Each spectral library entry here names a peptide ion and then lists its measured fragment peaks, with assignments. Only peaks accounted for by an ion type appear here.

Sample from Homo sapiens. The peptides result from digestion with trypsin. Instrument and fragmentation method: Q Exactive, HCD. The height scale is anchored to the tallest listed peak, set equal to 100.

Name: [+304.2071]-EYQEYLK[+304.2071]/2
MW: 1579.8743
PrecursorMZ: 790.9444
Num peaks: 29
101.0712 8 Q immonium
102.0552 5 E immonium
136.0756 24 Y immonium
240.0975 5 internal QE-H2O
258.1083 8 internal QE
292.1286 14 internal YQ
293.1128 5 internal EY
305.2139 45 cleaved tag
406.2617 30 a1
421.1715 19 internal YQE
434.2567 100 b1
451.3196 100 y1
564.4035 41 y2
569.3245 14 a2
597.3199 38 b2
697.3837 14 a3
725.3784 44 b3
727.4667 36 y3
826.4257 16 a4
838.4994 5 y4-H2O
854.4206 73 b4
856.5094 18 y4
967.5399 5 y5-NH3
984.5677 8 y5
989.4890 21 a5
1017.4844 45 b5
1102.5756 5 a6
1130.5677 18 b6
1147.6305 12 y6
Confidence: 99%

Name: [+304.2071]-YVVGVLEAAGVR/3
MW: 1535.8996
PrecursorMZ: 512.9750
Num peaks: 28
102.0555 7 E immonium
112.0875 6 R-NH3 immonium
136.0760 16 Y immonium
157.0972 11 internal VG
158.0925 21 y1-NH3
175.1192 47 y1
200.1032 7 internal AAG
215.1392 16 internal LE-CO
228.1348 6 internal AGV
243.1344 19 internal LE
257.1611 8 y2-NH3
305.2146 23 cleaved tag
314.1852 10 y3-NH3
331.2092 17 y3
385.2209 7 y4-NH3
402.2464 31 y4
440.2832 27 a1
468.2785 89 b1
473.2837 65 y5
539.3517 14 a2
567.3469 93 b2
584.3160 10 y6-H2O
602.3266 63 y6
666.4150 26 b3
715.4102 46 y7
723.4370 100 b4
822.5052 26 b5
871.5024 21 y9
Confidence: 99%